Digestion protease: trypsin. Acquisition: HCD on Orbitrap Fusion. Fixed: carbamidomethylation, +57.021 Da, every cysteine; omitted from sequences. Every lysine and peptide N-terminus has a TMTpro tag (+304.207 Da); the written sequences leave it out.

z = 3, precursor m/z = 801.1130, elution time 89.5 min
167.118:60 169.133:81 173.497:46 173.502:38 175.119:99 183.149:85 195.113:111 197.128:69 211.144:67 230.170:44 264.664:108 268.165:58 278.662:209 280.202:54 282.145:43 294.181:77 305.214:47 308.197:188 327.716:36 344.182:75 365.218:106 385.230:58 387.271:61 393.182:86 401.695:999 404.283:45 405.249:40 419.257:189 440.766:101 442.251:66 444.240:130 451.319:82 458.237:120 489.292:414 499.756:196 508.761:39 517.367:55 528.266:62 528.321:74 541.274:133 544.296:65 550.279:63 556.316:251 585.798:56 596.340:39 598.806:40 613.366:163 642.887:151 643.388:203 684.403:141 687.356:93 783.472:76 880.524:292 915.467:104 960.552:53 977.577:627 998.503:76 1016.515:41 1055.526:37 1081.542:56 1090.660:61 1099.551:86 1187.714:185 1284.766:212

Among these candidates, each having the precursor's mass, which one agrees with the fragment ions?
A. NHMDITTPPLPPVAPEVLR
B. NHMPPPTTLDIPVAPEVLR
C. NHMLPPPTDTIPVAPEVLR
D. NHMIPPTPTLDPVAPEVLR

Choice A (NHMDITTPPLPPVAPEVLR). Matched fragment ions of the b and y series: 23 for A, 12 for B, 12 for C and 12 for D.

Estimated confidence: 99%
Matched peaks:
167.118  PP-CO internal
169.133  PV-CO internal
175.119  y1
183.149  PL-CO internal
195.113  PP internal
197.128  PV internal
211.144  PL internal
268.165  PVA internal
278.662  b2++
294.181  PPV internal
305.214  whole tag
308.197  PPL internal
344.182  b3++
365.218  PPVA internal
387.271  y3
393.182  b4-NH3++
401.695  b4++
405.249  PPLP internal
419.257  b1
440.766  y8++
458.237  b5++
489.292  y9++
499.756  b6-H2O++
508.761  b6++
528.321  a2
550.279  b7-H2O++
556.316  b2
596.340  y5-NH3
598.806  b8-H2O++
613.366  y5
642.887  y12++
643.388  y12++ iso1
684.403  y6
687.356  b3
783.472  y7
880.524  y8
915.467  b5
960.552  y9-NH3
977.577  y9
998.503  b6-H2O
1016.515  b6
1090.660  y10
1099.551  b7-H2O
1187.714  y11
1284.766  y12